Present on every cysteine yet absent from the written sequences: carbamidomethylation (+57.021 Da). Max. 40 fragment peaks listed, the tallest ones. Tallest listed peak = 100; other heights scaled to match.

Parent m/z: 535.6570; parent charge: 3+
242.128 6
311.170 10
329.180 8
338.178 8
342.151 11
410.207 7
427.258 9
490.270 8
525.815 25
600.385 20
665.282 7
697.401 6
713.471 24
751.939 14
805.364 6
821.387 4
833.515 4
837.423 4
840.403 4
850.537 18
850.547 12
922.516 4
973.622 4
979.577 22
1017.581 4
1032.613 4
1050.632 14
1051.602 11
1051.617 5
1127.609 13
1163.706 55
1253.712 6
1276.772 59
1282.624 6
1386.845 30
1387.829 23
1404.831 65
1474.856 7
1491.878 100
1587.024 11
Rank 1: LSQILAEHLTRPVK, probability 99%
Modifications: none
Error: +5.1 ppm
Cleavages seen: 9 of 13
Annotation:
242.128 6 unassigned
311.170 10 b3-H2O
329.180 8 b3
338.178 8 unassigned
342.151 11 unassigned
410.207 7 unassigned
427.258 9 internal-ILAE
490.270 8 unassigned
525.815 25 y9²⁺
600.385 20 y5
665.282 7 unassigned
697.401 6 unassigned
713.471 24 y6
751.939 14 unassigned
805.364 6 unassigned
821.387 4 unassigned
833.515 4 y7-NH3
837.423 4 unassigned
840.403 4 unassigned
850.537 18 y7
850.547 12 unassigned
922.516 4 unassigned
973.622 4 unassigned
979.577 22 y8
1017.581 4 unassigned
1032.613 4 y9-H2O
1050.632 14 y9
1051.602 11 unassigned
1051.617 5 unassigned
1127.609 13 unassigned
1163.706 55 y10
1253.712 6 unassigned
1276.772 59 y11
1282.624 6 unassigned
1386.845 30 y12-H2O
1387.829 23 y12-NH3
1404.831 65 y12
1474.856 7 y13-NH3
1491.878 100 y13
1587.024 11 unassigned

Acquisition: The sample originates from Xenopus laevis. The proteins underwent trypsin digestion. Instrument of acquisition: TripleTOF 4600.